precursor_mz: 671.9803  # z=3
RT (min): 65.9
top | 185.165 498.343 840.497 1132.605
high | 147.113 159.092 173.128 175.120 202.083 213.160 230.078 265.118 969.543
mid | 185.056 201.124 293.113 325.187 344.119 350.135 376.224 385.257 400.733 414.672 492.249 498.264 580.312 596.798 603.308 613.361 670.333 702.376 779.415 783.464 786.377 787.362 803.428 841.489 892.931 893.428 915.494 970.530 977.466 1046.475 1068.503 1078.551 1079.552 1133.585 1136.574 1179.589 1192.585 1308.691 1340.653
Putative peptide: NDGGVTMFSKDQLEDMVK
Est. probability: 90%
Calculated monoisotopic mass: 2012.9183 Da
Precursor error: +0.4 ppm
Bonds covered: 8 of 17
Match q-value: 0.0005
Protein: Translocon component PTEX150 (PF3D7_1436300, Q8ILA1)
Protein positions: 893-910
Organism: Plasmodium falciparum
Observed mass: 2012.919 Da
Annotation: 147.11 y1, 202.08 a2, 230.08 b2, 344.12 b4, 492.25 y4, 596.80 y10(2+), 670.33 y11(2+), 786.38 y13(2+), 892.93 y16(2+), 893.43 y16(2+) M+1, 977.47 y8, 1192.59 y10

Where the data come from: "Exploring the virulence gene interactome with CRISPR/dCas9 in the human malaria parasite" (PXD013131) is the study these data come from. The sample derives from Plasmodium falciparum 3D7. Enzyme used for proteolysis: trypsin. Acquisition: HCD on Q Exactive HF-X.